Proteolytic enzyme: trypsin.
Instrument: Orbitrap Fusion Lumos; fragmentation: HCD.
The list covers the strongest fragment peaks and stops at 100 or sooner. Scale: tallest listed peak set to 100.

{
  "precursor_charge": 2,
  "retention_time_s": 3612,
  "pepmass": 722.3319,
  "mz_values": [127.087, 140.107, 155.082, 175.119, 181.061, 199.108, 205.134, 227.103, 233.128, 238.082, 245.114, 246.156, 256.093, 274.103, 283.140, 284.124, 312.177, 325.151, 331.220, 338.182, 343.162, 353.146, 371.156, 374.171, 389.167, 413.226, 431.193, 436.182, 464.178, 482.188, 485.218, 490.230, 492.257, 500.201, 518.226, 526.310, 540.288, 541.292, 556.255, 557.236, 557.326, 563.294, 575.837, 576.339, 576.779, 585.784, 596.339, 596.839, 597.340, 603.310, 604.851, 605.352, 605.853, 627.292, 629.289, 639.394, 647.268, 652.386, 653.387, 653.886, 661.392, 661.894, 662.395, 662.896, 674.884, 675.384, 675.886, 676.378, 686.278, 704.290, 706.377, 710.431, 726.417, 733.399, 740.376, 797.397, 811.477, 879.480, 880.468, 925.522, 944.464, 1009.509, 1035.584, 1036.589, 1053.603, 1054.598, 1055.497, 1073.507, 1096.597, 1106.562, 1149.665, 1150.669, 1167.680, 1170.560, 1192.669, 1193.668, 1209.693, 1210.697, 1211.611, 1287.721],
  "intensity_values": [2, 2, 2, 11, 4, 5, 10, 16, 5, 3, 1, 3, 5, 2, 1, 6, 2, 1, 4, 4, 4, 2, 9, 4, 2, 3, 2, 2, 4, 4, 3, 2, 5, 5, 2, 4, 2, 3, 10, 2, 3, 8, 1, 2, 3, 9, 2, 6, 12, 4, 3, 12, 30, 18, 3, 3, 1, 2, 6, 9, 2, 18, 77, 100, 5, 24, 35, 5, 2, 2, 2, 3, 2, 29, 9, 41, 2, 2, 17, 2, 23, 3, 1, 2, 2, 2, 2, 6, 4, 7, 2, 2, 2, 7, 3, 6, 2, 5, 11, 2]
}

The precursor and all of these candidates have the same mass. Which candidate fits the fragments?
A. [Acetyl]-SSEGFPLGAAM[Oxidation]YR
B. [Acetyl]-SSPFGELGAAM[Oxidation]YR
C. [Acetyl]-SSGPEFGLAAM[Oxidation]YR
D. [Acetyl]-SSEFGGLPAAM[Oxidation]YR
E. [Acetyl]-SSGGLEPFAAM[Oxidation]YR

C. Number of matched b and y ions: 7 for A, 8 for B, 16 for C, 5 for D and 8 for E.

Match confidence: 99%
Labelled peaks:
| m/z | ion |
|---|---|
| 175.119 | y1 |
| 256.093 | b3-H2O |
| 274.103 | b3 |
| 284.124 | int(GPE) |
| 338.182 | y2 |
| 343.162 | a4 |
| 353.146 | b4-H2O |
| 371.156 | b4 |
| 374.171 | int(PEF) |
| 431.193 | int(GPEF) |
| 482.188 | b5-H2O |
| 485.218 | y3 |
| 492.257 | y4-CH4SO |
| 500.201 | b5 |
| 556.255 | y4 |
| 563.294 | y5-CH4SO |
| 576.779 | y10-H2O++ |
| 585.784 | y10++ |
| 627.292 | y5 |
| 647.268 | b6 |
| 676.378 | y6-CH4SO |
| 686.278 | b7-H2O |
| 704.290 | b7 |
| 733.399 | y7-CH4SO |
| 740.376 | y6 |
| 797.397 | y7 |
| 880.468 | y8-CH4SO |
| 944.464 | y8 |
| 1009.509 | y9-CH4SO |
| 1055.497 | y9-H2O |
| 1073.507 | y9 |
| 1106.562 | y10-CH4SO |
| 1170.560 | y10 |